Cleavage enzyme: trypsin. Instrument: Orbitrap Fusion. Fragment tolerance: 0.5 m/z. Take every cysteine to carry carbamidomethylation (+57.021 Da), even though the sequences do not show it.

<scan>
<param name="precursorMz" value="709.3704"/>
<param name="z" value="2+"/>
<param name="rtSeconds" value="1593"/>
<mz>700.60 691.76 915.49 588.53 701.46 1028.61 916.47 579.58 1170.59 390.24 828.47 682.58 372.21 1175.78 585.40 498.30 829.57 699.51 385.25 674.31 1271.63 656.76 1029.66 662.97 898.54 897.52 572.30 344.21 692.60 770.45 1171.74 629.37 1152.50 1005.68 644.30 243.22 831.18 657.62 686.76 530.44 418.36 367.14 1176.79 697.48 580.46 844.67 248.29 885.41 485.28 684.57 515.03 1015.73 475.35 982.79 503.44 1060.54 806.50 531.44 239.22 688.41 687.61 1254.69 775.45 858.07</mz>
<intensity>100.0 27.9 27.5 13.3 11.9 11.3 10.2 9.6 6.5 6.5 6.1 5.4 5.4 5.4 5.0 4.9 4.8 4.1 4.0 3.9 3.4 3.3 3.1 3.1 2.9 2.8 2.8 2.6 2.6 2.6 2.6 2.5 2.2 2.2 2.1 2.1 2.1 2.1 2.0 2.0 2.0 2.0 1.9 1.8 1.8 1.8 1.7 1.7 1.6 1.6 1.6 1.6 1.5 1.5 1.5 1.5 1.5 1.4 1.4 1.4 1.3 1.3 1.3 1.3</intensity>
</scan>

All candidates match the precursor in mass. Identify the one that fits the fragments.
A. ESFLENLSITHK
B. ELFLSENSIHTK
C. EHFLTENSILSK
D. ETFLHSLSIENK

Option B: ELFLSENSIHTK.

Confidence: 99%
Peak annotations:
385.25	y3 +HTK
498.30	y4 +I
585.40	y5 +S
699.51	y6 +N
828.47	y7 +E
915.49	y8 +S
1028.61	y9 +L
1175.78	y10 +F
588.53	y10²⁺
243.22	b2 +EL
390.24	b3 +F
1170.59	b10
1271.63	b11 +T
897.52	y8-H2O
898.54	y8-NH3
579.58	y10-H2O²⁺
372.21	b3-H2O
572.30	b5-H2O
700.60	prec-H2O²⁺
916.47	y8 iso1
1029.66	y9 iso1
1171.74	b10 iso1
1176.79	y10 iso1